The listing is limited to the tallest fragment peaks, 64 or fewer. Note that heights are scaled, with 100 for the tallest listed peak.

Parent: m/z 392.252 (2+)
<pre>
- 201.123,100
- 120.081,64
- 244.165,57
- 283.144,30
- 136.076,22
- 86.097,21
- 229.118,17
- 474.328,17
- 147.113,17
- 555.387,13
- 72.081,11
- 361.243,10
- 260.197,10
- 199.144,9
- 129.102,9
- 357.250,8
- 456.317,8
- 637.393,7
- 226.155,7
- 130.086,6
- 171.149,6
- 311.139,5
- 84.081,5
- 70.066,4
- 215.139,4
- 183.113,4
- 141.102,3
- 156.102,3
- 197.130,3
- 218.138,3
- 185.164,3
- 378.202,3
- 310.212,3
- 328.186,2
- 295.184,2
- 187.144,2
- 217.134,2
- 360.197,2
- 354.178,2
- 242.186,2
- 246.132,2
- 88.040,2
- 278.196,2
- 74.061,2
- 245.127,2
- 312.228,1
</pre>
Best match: DIVVIPK (confidence 99%)
Elemental formula: C37H66N8O10
Calculated monoisotopic mass: 782.4902 Da
Bonds covered: 5 of 6
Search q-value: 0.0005
Peak annotations:
201.123  a2+
244.165  y2+
86.097  imm. L/I
229.118  b2+
147.113  y1+
555.387  y5+
72.081  imm. V
199.144  int. VV
129.102  y1-H2O+
357.250  y3+
456.317  y4+
637.393  b6+
226.155  y2-H2O+
130.086  y1-NH3+
171.149  int. VV-CO
84.081  imm. K-NH3
70.066  imm. P
310.212  int. VIP
328.186  b3+
88.040  a1+
278.196  y5++
312.228  int. IVV

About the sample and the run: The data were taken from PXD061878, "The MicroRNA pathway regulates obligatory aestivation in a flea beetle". The sample material stems from Psylliodes chrysocephalus. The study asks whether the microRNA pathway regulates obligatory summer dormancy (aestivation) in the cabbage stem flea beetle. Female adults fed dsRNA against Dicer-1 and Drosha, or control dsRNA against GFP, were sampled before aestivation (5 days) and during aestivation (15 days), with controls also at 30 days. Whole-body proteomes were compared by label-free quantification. The sample: material: whole body, adult females (pool of 4). Proteins were proteolysed with trypsin. Mass spectrometer: Q Exactive. Fragmentation method: HCD.